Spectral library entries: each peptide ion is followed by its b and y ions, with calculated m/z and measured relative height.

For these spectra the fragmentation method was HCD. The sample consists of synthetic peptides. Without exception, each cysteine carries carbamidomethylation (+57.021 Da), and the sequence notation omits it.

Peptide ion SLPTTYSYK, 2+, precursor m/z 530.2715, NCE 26
147.113 1 (y1)
201.123 10 (b2)
310.176 1 (y2)
397.208 1 (y3)
430.213 100 (y7++)
486.755 1 (y8++)
560.271 1 (y4)
661.319 7 (y5)
762.367 8 (y6)
859.420 47 (y7)

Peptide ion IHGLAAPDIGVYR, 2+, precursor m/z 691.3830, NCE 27
251.150 78 (b2)
308.172 35 (b3)
338.182 19 (y2)
421.256 24 (b4)
563.330 24 (b6)
634.841 91 (y12++)
819.436 58 (y7)
890.473 50 (y8)
961.510 38 (y9)
1131.616 100 (y11)

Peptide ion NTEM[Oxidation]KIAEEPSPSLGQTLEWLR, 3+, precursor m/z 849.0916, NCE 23
175.119 12 (y1)
216.098 9 (b2)
288.203 10 (y2)
474.282 14 (y3)
531.742 4 (b9++)
580.269 6 (b10++)
603.325 14 (y4)
623.785 12 (b11++)
650.356 100 (y11++)
693.872 7 (y12++)
715.827 8 (b13++)
716.409 14 (y5)
742.399 76 (y13++)
772.369 4 (b14++)
800.880 8 (b15++)
804.392 15 (b7)
806.920 15 (y14++)
817.457 29 (y6)
864.909 6 (b16++)
871.441 6 (y15++)
906.960 4 (y16++)
915.433 7 (b17++)
933.435 23 (b8)
945.515 14 (y7)
1002.537 67 (y8)
1062.477 54 (b9)
1101.067 5 (y19++)
1115.621 12 (y9)
1165.589 13 (y20++)
1202.653 7 (y10)
1246.562 39 (b11)
1299.706 31 (y11)
1483.790 7 (y13)

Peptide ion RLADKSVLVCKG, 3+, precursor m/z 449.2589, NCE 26
204.134 19 (y2)
270.192 4 (b2)
288.662 8 (y5++)
292.679 4 (b5++)
336.195 31 (b6++)
338.197 4 (y6++)
341.230 11 (b3)
364.165 47 (y3)
381.713 2 (y7++)
385.730 29 (b7++)
442.272 17 (b8++)
445.760 8 (y8++)
456.257 61 (b4)
463.233 62 (y4)
491.806 11 (b9++)
571.821 8 (b10++)
576.317 100 (y5)
584.352 68 (b5)
595.334 1 (y11++)
635.869 2 (b11++)
671.383 14 (b6)
675.386 25 (y6)
762.418 19 (y7)
770.452 7 (b7)
883.536 2 (b8)
982.604 1 (b9)

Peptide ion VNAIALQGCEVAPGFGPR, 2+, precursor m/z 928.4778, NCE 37
175.119 25 (y1)
214.119 75 (b2)
272.172 9 (y2)
285.156 100 (b3)
329.193 13 (y3)
398.240 11 (b4)
630.336 62 (y6)
701.373 27 (y7)
800.441 27 (y8)
929.484 46 (y9)
1089.515 10 (y10)
1146.536 48 (y11)
1274.595 23 (y12)
1387.679 12 (y13)
1458.716 26 (y14)

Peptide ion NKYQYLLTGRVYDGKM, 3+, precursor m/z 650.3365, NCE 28
136.074 33 (Imm-Y)
150.058 47 (y1)
243.145 36 (b2)
278.153 5 (y2)
335.175 44 (y3)
349.169 3 (b5++)
405.711 7 (b6++)
406.208 26 (b3)
450.202 3 (y4)
462.253 5 (b7++)
513.755 7 (y9++)
534.267 10 (b4)
570.298 6 (y10++)
613.265 4 (y5)
619.338 8 (b10++)
626.840 9 (y11++)
668.872 5 (b11++)
697.330 14 (b5)
708.371 21 (y12++)
750.404 5 (b12++)
772.401 38 (y13++)
807.917 47 (b13++)
810.414 13 (b6)
836.428 16 (b14++)
853.932 100 (y14++)
868.435 5 (y7)
900.476 21 (b15++)
923.499 6 (b7)
1026.504 13 (y9)
1081.568 3 (b9)
1139.588 9 (y10)
1415.735 4 (y12)

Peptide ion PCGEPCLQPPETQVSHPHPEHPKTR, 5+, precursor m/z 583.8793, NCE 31
175.119 4 (y1)
251.161 4 (y4++)
258.091 5 (b2)
276.167 1 (y2)
315.112 1 (b3)
319.690 2 (y5++)
366.865 1 (y9+++)
432.738 8 (y7++)
444.155 22 (b4)
517.271 1 (y13+++)
541.208 3 (b5)
549.794 15 (y9++)
550.953 2 (y14+++)
593.968 1 (y15+++)
618.323 1 (y10++)
626.319 26 (y16+++)
658.670 100 (y17+++)
661.839 4 (y11++)
701.238 27 (b6)
711.373 3 (y12++)
775.403 3 (y13++)
814.322 9 (b7)
825.927 7 (y14++)
864.469 17 (y7)
890.448 4 (y15++)
938.974 9 (y16++)
942.381 4 (b8)
1098.580 2 (y9)

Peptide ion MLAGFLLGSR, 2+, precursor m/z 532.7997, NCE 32
175.119 3 (y1)
245.132 24 (b2)
262.151 1 (y2)
316.169 5 (b3)
319.172 9 (y3)
373.190 1 (b4)
375.219 1 (y7++)
432.257 12 (y4)
467.279 1 (y9++)
520.259 1 (b5)
545.341 16 (y5)
633.343 1 (b6)
692.409 9 (y6)
749.430 37 (y7)
803.448 1 (b8)
820.468 100 (y8)
933.552 14 (y9)

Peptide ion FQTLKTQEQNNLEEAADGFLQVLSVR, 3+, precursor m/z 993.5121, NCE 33
175.119 55 (y1)
274.187 15 (y2)
276.134 26 (b2)
361.219 82 (y3)
377.182 11 (b3)
474.303 44 (y4)
490.266 23 (b4)
573.372 33 (y5)
701.430 59 (y6)
787.894 15 (b13++)
814.515 58 (y7)
961.583 22 (y8)
1018.604 90 (y9)
1133.631 100 (y10)
1204.668 69 (y11)
1275.706 68 (y12)
1404.748 34 (y13)

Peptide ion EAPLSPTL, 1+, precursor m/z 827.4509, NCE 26
201.087 2 (b2)
233.150 4 (y2)
298.140 5 (b3)
330.202 89 (y3)
411.224 6 (b4)
417.234 35 (y4)
498.256 41 (b5)
530.318 1 (y5)
595.309 2 (b6)
627.371 100 (y6)
696.356 3 (b7)
698.408 2 (y7)

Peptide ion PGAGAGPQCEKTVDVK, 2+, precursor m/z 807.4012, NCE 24
147.113 17 (y1)
246.181 83 (y2)
354.177 17 (b5)
361.208 19 (y3)
411.199 11 (b6)
561.324 12 (y5)
627.301 9 (b13++)
636.310 7 (b8)
684.814 100 (b14++)
689.419 8 (y6)
694.846 38 (y13++)
730.364 21 (y14++)
734.348 49 (b15++)
758.875 19 (y15++)
925.383 9 (b10)
1053.478 12 (b11)
1203.604 21 (y10)
1253.594 23 (b13)
1260.625 37 (y11)
1368.621 68 (b14)

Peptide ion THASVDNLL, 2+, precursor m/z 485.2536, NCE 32
132.102 31 (y1)
239.114 35 (b2)
245.186 8 (y2)
248.629 1 (b5++)
306.143 3 (b6++)
310.151 29 (b3)
363.164 2 (b7++)
397.183 26 (b4)
419.706 1 (b8++)
496.251 18 (b5)
611.278 49 (b6)
725.321 100 (b7)
838.405 12 (b8)